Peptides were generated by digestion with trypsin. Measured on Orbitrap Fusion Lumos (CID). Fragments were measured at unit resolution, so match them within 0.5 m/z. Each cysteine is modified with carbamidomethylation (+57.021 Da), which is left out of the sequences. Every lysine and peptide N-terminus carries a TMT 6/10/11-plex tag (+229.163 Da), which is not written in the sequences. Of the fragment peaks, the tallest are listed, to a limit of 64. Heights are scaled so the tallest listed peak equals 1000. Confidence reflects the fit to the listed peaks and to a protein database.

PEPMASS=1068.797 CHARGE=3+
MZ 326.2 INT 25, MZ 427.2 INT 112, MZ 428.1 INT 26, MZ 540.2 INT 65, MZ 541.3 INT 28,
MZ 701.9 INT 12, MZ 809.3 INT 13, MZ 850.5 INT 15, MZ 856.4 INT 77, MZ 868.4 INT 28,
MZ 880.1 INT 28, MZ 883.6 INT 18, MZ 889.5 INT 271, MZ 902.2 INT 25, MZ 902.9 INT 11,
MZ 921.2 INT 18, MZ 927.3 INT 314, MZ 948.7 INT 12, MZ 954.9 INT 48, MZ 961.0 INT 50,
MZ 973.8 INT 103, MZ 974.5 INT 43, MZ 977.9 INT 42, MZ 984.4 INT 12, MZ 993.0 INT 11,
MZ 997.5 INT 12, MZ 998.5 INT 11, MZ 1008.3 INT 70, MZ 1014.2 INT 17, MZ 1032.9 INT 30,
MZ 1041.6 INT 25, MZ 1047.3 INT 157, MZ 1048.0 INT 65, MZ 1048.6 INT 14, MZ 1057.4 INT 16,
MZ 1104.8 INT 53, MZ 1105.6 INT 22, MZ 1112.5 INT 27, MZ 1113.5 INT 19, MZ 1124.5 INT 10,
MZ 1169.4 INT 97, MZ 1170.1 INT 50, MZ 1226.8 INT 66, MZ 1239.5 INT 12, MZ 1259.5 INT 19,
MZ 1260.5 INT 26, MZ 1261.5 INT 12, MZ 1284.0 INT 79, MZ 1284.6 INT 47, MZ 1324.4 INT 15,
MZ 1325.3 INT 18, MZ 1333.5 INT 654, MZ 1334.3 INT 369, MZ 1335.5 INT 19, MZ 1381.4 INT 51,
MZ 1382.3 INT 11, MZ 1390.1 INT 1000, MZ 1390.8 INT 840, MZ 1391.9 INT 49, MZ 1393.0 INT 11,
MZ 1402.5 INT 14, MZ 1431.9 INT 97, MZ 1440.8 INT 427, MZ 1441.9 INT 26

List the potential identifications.
TCNCETEDYGEKFDENDVITCF (prob. 99%)

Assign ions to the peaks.
m/z 326.2: y2
m/z 427.2: y3
m/z 428.1: y3 M+1
m/z 540.2: y4
m/z 541.3: y4 M+1
m/z 868.4: y7
m/z 902.2: y13(2+)
m/z 973.8: b12(2+)
m/z 974.5: y14-H2O(2+)
m/z 1047.3: b13(2+)
m/z 1112.5: y9
m/z 1113.5: y9 M+1
m/z 1169.4: b15(2+)
m/z 1333.5: b18(2+)
m/z 1390.1: b19(2+)

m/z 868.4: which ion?
m/z: 868.4 | Ion: y7 | Description: the last 7 residues (NDVITCF), charge 1+

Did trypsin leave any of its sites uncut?
1 left uncut: after K12.